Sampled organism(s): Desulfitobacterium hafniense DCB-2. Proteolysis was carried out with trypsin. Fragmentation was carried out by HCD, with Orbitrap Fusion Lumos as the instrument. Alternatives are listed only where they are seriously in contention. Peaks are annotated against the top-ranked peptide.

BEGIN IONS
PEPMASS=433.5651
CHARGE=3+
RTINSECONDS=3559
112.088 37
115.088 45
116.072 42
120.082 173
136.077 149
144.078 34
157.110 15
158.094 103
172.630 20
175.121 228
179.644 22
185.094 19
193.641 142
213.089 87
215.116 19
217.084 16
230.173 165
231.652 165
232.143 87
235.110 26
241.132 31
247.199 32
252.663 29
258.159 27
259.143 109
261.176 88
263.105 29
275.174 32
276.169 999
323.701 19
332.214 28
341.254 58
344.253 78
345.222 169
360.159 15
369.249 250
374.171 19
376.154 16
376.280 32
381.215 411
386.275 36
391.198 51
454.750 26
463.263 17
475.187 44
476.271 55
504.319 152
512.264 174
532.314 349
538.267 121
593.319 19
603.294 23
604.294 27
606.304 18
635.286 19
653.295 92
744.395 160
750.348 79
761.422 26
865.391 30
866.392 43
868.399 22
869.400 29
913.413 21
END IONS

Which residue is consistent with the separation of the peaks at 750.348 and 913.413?
The two peaks differ by 163.065; this matches tyrosine (Y), residue mass 163.063.

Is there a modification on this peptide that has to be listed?
Reportable modification: yes; a TMT 6/10/11-plex tag on the N-terminus.

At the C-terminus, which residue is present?
Arginine (R)

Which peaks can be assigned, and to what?
- y1, 175.12
- y2, 276.17
- y3, 391.20
- y4, 538.27
- y5, 653.30
- y6, 750.35
- y7, 913.41
- b1, 386.28
- b1^2+, 193.64
- b2^2+, 275.17
- b3^2+, 323.70
- b4, 761.42
- b4^2+, 381.22
- b5^2+, 454.75
- b6^2+, 512.26
- y1-H2O, 157.11
- y1-NH3, 158.09
- y2-H2O, 258.16
- y2-NH3, 259.14
- y3-NH3, 374.17
- y5-H2O, 635.29
- b2-NH3, 532.31
- b4-NH3, 744.40
- internal-PD-CO, 185.09
- internal-PD, 213.09
- internal-DT, 217.08
- internal-DF-CO, 235.11
- internal-DF, 263.11
- internal-PDF, 360.16
- internal-YPD, 376.15
- internal-PDFD, 475.19
- imm(R-NH3), 112.09
- imm(F), 120.08
- imm(Y), 136.08
- whole tag, 230.17

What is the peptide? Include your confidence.
(tmt)-RYPDFDTR (confidence 0.99)

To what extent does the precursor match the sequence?
The m/z should be 433.5612 in theory, so the error is +9.0 ppm.